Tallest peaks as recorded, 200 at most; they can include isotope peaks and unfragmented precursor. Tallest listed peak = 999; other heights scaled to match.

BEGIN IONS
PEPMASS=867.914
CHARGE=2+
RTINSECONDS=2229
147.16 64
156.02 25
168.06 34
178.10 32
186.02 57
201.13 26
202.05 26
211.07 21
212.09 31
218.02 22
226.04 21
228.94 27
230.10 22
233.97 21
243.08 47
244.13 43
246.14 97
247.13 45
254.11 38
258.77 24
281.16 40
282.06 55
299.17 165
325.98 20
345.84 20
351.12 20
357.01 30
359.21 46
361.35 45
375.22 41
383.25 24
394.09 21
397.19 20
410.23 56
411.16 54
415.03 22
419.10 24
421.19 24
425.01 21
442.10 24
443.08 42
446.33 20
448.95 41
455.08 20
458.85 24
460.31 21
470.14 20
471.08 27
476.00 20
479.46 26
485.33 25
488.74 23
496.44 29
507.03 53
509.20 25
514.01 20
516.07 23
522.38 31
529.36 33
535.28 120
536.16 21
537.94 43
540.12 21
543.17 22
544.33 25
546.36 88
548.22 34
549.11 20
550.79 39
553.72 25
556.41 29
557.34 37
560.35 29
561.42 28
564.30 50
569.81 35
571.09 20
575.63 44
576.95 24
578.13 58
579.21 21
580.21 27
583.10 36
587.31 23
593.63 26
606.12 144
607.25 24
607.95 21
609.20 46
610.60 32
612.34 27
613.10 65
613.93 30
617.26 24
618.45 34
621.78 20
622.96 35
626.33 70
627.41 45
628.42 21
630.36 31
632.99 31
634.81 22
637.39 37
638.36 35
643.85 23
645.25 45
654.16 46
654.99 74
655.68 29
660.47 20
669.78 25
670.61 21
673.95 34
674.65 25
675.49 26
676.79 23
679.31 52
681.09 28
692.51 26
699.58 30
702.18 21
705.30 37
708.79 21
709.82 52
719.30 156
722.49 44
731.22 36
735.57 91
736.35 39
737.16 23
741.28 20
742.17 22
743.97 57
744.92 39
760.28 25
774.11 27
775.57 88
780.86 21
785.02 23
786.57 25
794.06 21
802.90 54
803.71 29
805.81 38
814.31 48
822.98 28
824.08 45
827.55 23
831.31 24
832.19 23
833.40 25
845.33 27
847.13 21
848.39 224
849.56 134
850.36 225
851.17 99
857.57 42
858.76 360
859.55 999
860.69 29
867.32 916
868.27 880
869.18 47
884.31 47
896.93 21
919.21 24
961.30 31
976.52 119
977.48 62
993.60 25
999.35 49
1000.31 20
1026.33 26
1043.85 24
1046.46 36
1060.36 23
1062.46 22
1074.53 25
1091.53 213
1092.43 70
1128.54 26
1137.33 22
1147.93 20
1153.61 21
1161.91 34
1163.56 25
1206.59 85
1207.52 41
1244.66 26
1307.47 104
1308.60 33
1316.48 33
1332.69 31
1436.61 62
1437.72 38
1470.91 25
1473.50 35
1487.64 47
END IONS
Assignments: {"147.16": "y1", "246.14": "y2", "375.22": "y3", "535.28": "y4", "606.12": "y5", "719.30": "y6", "848.39": "y7", "976.52": "y8", "1091.53": "y9", "546.36": "y9++", "1206.59": "y10", "1307.47": "y11", "1436.61": "y12", "775.57": "y13++", "186.02": "b2", "299.17": "b3", "1074.53": "y9-NH3", "168.06": "b2-H2O", "281.16": "b3-H2O", "410.23": "b4-H2O", "626.33": "b6-H2O", "741.28": "b7-H2O", "858.76": "precursor-H2O++", "536.16": "y4 iso1", "607.25": "y5 iso1", "849.56": "y7 iso1", "977.48": "y8 iso1", "1092.43": "y9 iso1", "1207.52": "y10 iso1", "1308.60": "y11 iso1", "1437.72": "y12 iso1"}
Candidate sequences:
* QGLETDN(deam)KELAC(cam)EVK (80%)

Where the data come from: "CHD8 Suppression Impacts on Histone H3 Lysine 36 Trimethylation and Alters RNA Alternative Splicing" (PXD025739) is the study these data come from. The sample under study is from Homo sapiens. Digestion protease: trypsin. The peptide ions were fragmented by HCD; the mass spectrometer was Orbitrap Fusion. Fragments were measured at unit resolution, so match them within 0.5 m/z.